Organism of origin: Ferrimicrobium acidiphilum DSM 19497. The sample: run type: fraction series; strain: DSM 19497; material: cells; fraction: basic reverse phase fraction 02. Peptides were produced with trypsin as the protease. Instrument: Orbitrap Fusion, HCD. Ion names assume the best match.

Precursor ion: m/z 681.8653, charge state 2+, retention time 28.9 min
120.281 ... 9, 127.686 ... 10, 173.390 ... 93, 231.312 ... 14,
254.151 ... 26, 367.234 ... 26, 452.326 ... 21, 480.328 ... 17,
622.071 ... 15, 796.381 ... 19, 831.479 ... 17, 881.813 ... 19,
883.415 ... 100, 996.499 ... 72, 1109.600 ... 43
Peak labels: 796.381 (y8), 883.415 (y9 +S), 996.499 (y10 +L), 254.151 (b3 +GPV), 367.234 (b4 +L)
Top candidate: GPVLLSTSSTTGSR
Certainty: strong, 90%
Runners-up: nothing close
Calculated mass: 1361.7151 Da
Precursor error: +0.7 ppm
Backbone bonds with an ion: 4 of 13
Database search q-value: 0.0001
Protein: Ycf48-like protein (hcf1361, A0A0D8FWB3)
Neutral mass: 1361.716 Da
Order taken from the database: G1-V3, T7-R14